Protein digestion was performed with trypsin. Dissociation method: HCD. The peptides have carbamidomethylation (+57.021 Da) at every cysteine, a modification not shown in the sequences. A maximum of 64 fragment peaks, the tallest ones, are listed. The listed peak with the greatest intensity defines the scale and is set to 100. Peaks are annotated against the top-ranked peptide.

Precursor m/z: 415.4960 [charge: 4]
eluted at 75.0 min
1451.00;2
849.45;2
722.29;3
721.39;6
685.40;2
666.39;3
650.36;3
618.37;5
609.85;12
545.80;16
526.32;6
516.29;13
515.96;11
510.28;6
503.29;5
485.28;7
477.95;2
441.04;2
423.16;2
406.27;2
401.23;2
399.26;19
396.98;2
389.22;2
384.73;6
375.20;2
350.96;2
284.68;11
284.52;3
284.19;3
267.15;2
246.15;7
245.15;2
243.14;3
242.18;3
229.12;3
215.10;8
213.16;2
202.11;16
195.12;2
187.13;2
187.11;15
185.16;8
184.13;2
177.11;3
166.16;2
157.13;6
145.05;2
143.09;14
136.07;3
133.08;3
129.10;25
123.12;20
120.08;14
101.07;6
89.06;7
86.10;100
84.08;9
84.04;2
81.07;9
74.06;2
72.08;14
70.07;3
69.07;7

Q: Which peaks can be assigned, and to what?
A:
72.08: immonium V
84.04: immonium E-H2O
84.08: immonium K-NH3
86.10: immonium L/I
101.07: immonium Q
120.08: immonium F
185.16: internal VL-CO
187.11: internal DV-CO
213.16: internal VL
215.10: internal DV
229.12: b2
242.18: internal LK
243.14: y4-H2O^2
246.15: y2
375.20: y3
485.28: y4-H2O
503.29: y4
510.28: y9^2
515.96: y14^3
516.29: y14^3+i
545.80: y10^2
609.85: y11^2
650.36: y5
666.39: y12^2
721.39: y6
849.45: y7

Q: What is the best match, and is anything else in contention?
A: IDVLKAAVQAFKEAR
Chance of being right: 99%
Could also be: none in contention

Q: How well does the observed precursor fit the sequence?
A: m/z calculated: 415.4952. Resulting error: +2.0 ppm.